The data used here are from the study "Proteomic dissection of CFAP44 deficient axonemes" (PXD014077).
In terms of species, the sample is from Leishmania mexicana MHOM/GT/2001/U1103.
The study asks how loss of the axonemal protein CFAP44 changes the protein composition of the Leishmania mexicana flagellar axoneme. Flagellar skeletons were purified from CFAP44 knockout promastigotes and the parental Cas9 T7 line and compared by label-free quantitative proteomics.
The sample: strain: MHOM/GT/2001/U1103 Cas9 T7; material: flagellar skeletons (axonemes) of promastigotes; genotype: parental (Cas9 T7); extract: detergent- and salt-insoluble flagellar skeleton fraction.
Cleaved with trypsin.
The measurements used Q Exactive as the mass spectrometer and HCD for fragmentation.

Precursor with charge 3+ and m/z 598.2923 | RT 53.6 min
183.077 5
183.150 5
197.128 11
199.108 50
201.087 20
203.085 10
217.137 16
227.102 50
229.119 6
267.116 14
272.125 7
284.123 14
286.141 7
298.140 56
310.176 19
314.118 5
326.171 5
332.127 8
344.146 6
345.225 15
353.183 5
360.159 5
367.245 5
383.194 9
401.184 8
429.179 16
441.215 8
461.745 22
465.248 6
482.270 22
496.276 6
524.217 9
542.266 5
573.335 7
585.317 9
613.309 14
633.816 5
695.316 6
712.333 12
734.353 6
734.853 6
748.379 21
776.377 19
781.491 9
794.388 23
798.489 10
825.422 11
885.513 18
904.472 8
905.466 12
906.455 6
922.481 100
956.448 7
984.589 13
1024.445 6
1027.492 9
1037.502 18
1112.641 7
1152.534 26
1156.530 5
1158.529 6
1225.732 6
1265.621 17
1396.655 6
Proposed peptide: VPEAMIDDPIRDMYK (prob. 99%)
Mods: none; Monoisotopic mass: 1791.8535 Da; Precursor mass error: +0.9 ppm; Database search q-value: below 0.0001; Protein: P27 protein (LMXM_32_1070, E9B3U1); Species: Leishmania mexicana; Measured neutral mass: 1791.855 Da; Order not fixed by the main ion series: V1-P2, I10-D12, Y14-K15
Fragment assignments: 197.13 is b2+, 298.14 is int PEA, 310.18 is y2+, 314.12 is int EAM-H2O, 326.17 is b3+, 332.13 is int EAM, 344.15 is int IDD, 360.16 is int MID, 367.25 is int PIR, 429.18 is int PEAM, 441.22 is y3+, 461.75 is y7++, 482.27 is int DPIR, 542.27 is int PEAMI, 613.31 is int PIRDM, 695.32 is y5-NH3+, 734.35 is y12++, 734.85 is y12++ 13C, 776.38 is int PIRDMY, 825.42 is y6+, 904.47 is y7-H2O+, 922.48 is y7+, 1037.50 is y8+, 1152.53 is y9+, 1265.62 is y10+, 1396.66 is y11+